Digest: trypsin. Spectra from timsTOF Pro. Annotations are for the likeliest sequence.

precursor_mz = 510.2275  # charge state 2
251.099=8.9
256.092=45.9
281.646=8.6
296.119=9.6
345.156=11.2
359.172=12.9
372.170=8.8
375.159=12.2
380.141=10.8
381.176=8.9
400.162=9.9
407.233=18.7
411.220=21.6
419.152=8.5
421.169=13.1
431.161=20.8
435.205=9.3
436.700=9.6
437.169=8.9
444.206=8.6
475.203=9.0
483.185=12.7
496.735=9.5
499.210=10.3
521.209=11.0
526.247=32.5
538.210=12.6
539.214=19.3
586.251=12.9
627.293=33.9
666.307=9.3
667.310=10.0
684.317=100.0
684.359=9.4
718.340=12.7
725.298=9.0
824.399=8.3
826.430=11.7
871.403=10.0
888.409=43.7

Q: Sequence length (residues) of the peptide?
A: 9 amino acid residues.

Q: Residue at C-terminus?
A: The residue is lysine (K).

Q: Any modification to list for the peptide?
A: Nope.

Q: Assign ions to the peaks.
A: 411.220 y3 +YTK, 526.247 y4 +D, 627.293 y5 +T, 684.317 y6 +G, 888.409 y8 +GF, 666.307 y6-H2O, 380.141 internal TDY, 421.169 internal FGTD

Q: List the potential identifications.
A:
* MGFGTDYTK, probability 99%

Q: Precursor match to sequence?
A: A theoretical m/z of 510.2288 puts the error at -2.5 ppm.

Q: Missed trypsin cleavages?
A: Zero missed sites.